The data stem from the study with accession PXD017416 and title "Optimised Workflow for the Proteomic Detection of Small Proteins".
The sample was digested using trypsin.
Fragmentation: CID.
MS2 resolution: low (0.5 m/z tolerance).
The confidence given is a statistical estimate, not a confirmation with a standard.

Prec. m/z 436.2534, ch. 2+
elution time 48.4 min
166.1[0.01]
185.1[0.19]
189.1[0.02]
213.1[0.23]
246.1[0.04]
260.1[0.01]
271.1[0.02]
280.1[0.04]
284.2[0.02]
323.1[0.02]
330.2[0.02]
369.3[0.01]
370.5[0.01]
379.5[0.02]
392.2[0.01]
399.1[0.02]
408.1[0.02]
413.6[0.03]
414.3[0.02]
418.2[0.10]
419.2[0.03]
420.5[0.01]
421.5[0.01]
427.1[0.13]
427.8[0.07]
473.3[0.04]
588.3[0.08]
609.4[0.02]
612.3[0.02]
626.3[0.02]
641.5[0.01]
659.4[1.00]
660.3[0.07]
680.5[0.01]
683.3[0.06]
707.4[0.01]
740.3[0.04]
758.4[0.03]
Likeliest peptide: LVADNIAR
Posterior probability: 99%
Modified residues: none
Molecular formula: C37H66N12O12
Precursor error: -0.1 ppm
Explained intensity: 74%
Measured neutral mass: 870.492 Da
Specificity: one end was not made by the enzyme
Order taken from the database: N5-I6, A7-R8
Fragment annotation: a2 at 185.1, b2 at 213.1, y2 at 246.1, b3 at 284.2, prec-H2O^2 at 427.1, y4 at 473.3, y5 at 588.3, y6 at 659.4, y6 isotope at 660.3, y7-H2O at 740.3, y7 at 758.4